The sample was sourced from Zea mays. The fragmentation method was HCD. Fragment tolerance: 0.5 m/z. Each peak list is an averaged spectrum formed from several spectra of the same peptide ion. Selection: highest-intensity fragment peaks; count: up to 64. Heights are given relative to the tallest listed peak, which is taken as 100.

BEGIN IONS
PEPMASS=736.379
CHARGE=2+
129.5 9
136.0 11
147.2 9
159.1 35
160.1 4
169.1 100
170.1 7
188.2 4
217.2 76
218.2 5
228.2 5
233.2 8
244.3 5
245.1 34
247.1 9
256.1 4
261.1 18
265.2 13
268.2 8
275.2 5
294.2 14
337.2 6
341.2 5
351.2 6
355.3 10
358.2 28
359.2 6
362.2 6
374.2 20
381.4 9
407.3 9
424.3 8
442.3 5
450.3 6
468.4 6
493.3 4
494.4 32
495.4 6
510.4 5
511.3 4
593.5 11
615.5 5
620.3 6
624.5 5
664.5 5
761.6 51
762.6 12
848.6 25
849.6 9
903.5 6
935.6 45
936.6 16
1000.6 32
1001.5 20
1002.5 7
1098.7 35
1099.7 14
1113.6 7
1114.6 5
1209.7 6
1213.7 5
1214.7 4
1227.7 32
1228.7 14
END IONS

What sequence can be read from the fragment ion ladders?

For precursor m/z 736.379 and charge 2+: neutral mass 1470.743 Da.

Beginning at water plus a proton (19.018), read the y ions from the C-terminus:
y1 147.2: +128.2 = K/Q
y2 294.2: +147.0 = F
y3 407.3: +113.1 = L/I
y4 494.4: +87.1 = S
y5 593.5: +99.1 = V
y6 664.5: +71.0 = A
y7 761.6: +97.1 = P
y8 848.6: +87.0 = S
y9 935.6: +87.0 = S
y10 1098.7: +163.1 = Y
y11 1227.7: +129.0 = E
Remaining mass between the last y ion and MH+: 244.1 = tentatively D + E, or F + P, or L/I + M, or M(+15.99) + P, order unknown

b series, N-terminal residue first, counted from a proton (1.007):
b2 245.1: +244.1 = tentatively D + E, or F + P, or L/I + M, or M(+15.99) + P, order unknown
b3 374.2: +129.1 = E
b5 624.5: +250.3 = tentatively C + F, or C + M(+15.99), or H + L/I, or S + Y, order unknown

Putting the steps together: <gap 244.1>EYSSPAVSLF(K/Q). This is not a full sequence. Read L as L or I.

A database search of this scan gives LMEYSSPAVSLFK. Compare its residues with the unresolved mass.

244.1 = LM (calculated 244.125)
Whole peptide: calculated 1470.743 Da, measured 1470.743.

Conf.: secure
Interpreted peaks: {"y1": 147.2, "y2": 294.2, "y3": 407.3, "y4": 494.4, "y5": 593.5, "y6": 664.5, "y7": 761.6, "y7^2+": 381.4, "y8": 848.6, "y9": 935.6, "y9^2+": 468.4, "y10": 1098.7, "y11": 1227.7, "b2": 245.1, "b3": 374.2, "b5": 624.5, "y11-H2O": 1209.7, "b2-NH3": 228.2, "a2": 217.2, "y4 M+1": 495.4, "y7 M+1": 762.6, "y8 M+1": 849.6, "y9 M+1": 936.6, "y10 M+1": 1099.7, "y11 M+1": 1228.7}